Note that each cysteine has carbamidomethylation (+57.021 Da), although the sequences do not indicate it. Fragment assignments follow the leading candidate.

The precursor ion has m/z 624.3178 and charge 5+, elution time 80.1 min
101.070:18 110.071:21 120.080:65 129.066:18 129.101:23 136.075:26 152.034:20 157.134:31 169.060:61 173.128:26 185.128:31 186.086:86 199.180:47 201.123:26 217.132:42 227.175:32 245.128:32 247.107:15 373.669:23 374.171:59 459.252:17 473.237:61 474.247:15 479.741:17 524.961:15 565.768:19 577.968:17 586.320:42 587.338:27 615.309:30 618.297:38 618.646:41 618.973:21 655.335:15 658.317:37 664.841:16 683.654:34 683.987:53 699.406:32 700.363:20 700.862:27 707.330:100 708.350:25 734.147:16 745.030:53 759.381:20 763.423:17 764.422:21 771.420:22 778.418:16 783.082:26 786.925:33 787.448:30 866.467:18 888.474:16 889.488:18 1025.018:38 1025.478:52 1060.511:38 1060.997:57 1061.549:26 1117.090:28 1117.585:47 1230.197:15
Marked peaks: 459.252 = y3 +HFR, 759.381 = y5 +YH, 479.741 = y7²⁺ +AQ, 565.768 = y9²⁺ +GD, 615.309 = y10²⁺ +V, 664.841 = y11²⁺ +V, 700.363 = y12²⁺ +A, 577.968 = y15³⁺ +GFK, 683.654 = y18³⁺ +SDD, 1060.511 = y19²⁺ +A, 707.330 = y19³⁺, 745.030 = y20³⁺ +I, 186.086 = b2 +GQ, 658.317 = b6, 771.420 = b7 +L, 169.060 = b2-NH3, 866.467 = b8-H2O, 110.071 = imm(H), 120.080 = imm(F), 136.075 = imm(Y), 683.987 = y18³⁺ 13C, 700.862 = y12²⁺ 13C
Sequence: GQPFEVLIIASDDGFKAVVGDAQYHHFR at M+1 (prob. 85%); alternatively something else (prob. 15%)
Elemental formula: C143H210N38O41
Monoisotopic mass: 3115.5516 Da
Source protein: Galectin-7 (LGALS7, P47929)
Residues: 84-111
Neutral mass: 3116.553 Da (M+1 peak)
Stretches of unproven order: G1-Q2, P3-V6, S11-D13, G14-K16, G20-D21, A22-Q23, Y24-H25, H26-R28

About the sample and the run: The biological source of the sample is Homo sapiens. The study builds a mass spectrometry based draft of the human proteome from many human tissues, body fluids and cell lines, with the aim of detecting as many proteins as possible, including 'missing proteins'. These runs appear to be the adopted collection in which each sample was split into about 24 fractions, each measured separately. The sample was digested using trypsin. Peptides were fragmented with HCD.